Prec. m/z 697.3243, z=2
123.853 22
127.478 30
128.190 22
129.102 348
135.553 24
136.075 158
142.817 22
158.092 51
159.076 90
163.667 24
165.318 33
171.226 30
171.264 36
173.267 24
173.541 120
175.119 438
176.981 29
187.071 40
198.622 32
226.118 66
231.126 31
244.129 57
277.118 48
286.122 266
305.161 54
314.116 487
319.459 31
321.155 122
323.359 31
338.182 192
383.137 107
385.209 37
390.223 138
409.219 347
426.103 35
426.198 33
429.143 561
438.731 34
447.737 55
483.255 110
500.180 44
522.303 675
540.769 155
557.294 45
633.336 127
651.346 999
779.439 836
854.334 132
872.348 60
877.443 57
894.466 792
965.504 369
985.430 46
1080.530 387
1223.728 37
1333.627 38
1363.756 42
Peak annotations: y1+ +R (175.12), y2+ +Y (338.18), y3+ +A (409.22), y4+ +L (522.30), y5+ +E (651.35), y6+ +K (779.44), y6++ (390.22), y7+ +D (894.47), y7++ (447.74), y8+ +A (965.50), y8++ (483.26), y9+ +D (1080.53), y9++ (540.77), b3+ +C[+39.9949]GL (314.12), b4+ +D (429.14), b5+ +A (500.18), b8+ +DKE (872.35), b9+ +L (985.43), y1-NH3+ (158.09), y2-NH3+ (321.16), y5-H2O+ (633.34), y7-NH3+ (877.44), y7-H2O++ (438.73), b8-H2O+ (854.33), a3+ (286.12), int DA-CO (159.08), int DA (187.07), int DK (244.13), Y immonium (136.08)
Best hit: C[+39.9949]GLDADKELAYR (confidence 70%); another sequence or form (confidence 30%)
Neutral mass: 1392.634 Da

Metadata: The protease used was trypsin. The measurements were made on Orbitrap Fusion.